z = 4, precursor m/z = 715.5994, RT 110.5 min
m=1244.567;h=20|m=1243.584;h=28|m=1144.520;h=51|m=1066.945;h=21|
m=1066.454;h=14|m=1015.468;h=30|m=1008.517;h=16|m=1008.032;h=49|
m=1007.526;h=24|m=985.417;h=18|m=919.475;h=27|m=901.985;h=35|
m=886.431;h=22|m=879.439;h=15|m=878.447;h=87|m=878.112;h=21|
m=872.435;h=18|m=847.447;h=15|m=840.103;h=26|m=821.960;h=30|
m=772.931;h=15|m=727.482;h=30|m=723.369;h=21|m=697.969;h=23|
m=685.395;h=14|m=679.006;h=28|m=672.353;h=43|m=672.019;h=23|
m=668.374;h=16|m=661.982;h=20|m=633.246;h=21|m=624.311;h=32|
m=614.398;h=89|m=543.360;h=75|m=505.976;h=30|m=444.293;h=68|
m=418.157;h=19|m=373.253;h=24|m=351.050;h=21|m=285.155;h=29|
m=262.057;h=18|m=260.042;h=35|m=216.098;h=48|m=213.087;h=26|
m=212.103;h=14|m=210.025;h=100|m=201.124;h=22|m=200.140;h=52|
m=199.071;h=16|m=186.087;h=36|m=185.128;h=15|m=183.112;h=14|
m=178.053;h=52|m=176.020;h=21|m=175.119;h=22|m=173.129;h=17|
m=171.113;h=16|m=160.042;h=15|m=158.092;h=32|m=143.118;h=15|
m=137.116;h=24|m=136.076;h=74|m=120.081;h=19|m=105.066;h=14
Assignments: y1 at 175.119, y3 at 373.253, y4 at 444.293, y5 at 543.360, y6 at 614.398, y7 at 727.482, y15^2+ at 821.960, y16^2+ at 901.985, y18^2+ at 1007.526, y18^3+ at 672.019, b2 at 216.098, b6 at 633.246, b19^2+ at 1066.454, y1-NH3 at 158.092, b2-NH3 at 199.071, int(QSSD) at 418.157, Imm-Y at 136.076, y18^3+ isotope at 672.353, y18^2+ isotope at 1008.032
Top candidate: SQQSSDPDPNC[+57.0215]VDRPVEGYLAVAVVR picked at isotope +1 (prob. 0.90)
Mods: carbamidomethylation on C11
Molecular formula: C120H192N36O43S
Theoretical neutral mass: 2857.3665 Da
Bonds covered: 11 of 25
From protein: Lactotransferrin (LTF, P02788)
Protein positions: 436-461
Species: Homo sapiens
Measured neutral mass: 2858.368 Da (M+1 peak)
Order not shown by the fragments: S1-Q2, Q3-D6, P7-D8, P9-N10, V12-Y19

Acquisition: Sample from Homo sapiens. Conditions of this sample: material: UPS1 protein standard spike-in; dose: 300 fmol UPS1; method: Q Exactive shotgun LC-MS/MS. Cleaved with trypsin. Fragmentation = HCD.